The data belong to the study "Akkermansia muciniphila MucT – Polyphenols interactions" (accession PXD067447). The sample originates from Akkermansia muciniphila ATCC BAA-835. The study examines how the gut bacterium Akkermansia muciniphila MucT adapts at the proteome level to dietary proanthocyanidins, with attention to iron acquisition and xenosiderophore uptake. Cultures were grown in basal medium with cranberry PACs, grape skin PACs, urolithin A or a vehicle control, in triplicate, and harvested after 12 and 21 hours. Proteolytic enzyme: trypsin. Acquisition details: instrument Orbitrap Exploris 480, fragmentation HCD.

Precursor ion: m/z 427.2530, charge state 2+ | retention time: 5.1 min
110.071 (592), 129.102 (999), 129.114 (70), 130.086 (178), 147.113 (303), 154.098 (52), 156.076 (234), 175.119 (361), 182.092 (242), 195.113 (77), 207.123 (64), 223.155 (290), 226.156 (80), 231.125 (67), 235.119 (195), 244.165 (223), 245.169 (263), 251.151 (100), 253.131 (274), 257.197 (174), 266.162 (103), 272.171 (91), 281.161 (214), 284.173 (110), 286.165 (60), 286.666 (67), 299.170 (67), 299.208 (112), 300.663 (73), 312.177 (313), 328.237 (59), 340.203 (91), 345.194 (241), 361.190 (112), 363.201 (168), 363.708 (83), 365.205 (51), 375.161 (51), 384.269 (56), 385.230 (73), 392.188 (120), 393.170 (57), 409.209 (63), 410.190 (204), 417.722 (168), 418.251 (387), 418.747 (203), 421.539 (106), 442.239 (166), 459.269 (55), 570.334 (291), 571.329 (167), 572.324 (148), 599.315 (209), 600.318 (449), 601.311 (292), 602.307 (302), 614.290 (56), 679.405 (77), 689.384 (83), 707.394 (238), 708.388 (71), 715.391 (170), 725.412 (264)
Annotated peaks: Imm-H = 110.07; y1-H2O = 129.10; Imm-R = 129.11; y1-NH3 = 130.09; y1 = 147.11; y2-H2O = 266.16; y2 = 284.17; b6-H2O(2+) = 345.19; y6(2+) = 363.20; precursor-H2O(2+) = 418.25; precursor-NH3(2+) = 418.75; ARDV internal = 442.24; b5 = 570.33; b6-H2O = 689.38; b6 = 707.39; y6-NH3 = 708.39; y6 = 725.41
Best hit: KARDVHK (about even); LGRDKHK (less likely)
The fragments do not clearly separate these candidates.